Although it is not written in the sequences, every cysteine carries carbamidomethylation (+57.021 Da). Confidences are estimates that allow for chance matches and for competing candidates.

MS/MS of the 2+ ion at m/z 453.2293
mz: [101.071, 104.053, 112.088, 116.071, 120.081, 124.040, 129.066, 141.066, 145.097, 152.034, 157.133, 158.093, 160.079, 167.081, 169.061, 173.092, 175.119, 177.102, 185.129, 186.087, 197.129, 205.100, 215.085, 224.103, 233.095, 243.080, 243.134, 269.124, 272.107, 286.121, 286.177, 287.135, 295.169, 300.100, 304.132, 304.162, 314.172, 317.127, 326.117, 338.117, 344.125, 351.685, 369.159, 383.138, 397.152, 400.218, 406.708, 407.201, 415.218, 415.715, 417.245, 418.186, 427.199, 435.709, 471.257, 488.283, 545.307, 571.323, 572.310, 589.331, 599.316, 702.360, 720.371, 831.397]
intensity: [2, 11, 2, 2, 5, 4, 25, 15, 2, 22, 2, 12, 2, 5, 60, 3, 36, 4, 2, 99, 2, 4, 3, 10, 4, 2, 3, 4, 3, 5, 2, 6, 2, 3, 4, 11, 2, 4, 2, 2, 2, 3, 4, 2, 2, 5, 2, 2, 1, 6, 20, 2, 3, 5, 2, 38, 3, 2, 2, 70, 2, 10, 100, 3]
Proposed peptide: GQMTALER (prob. 99%)
PTMs: none | Molecular formula: C36H64N12O13S | Calculated monoisotopic mass: 904.4437 Da | Mass error: +0.4 ppm | Bond coverage: 6 of 7 | Neutral mass: 904.444 Da | Order taken from the database: G1-Q2
Annotated peaks:
mz,ion
101.07,imm Q
104.05,imm M
112.09,imm R-NH3
145.10,TA-CO internal
157.13,AL-CO internal
158.09,a2
169.06,b2-NH3
173.09,TA internal
175.12,y1
185.13,AL internal
186.09,b2
205.10,MT-CO internal
215.09,MT-H2O internal
233.10,MT internal
243.13,LE internal
286.12,MTA-H2O internal
286.18,TAL internal
287.14,y2-NH3
295.17,y5^2
300.10,b3-NH3
304.13,MTA internal
304.16,y2
314.17,ALE internal
317.13,b3
351.69,y6-H2O^2
400.22,y3-NH3
415.22,TALE internal
415.72,y7-H2O^2
417.25,y3
471.26,y4-NH3
488.28,y4
571.32,y5-H2O
572.31,y5-NH3
589.33,y5
702.36,y6-H2O
720.37,y6
831.40,y7-NH3

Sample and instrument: The peptides come from proteins digested with trypsin. Peptides were fragmented with HCD and the spectra were recorded on Q Exactive HF.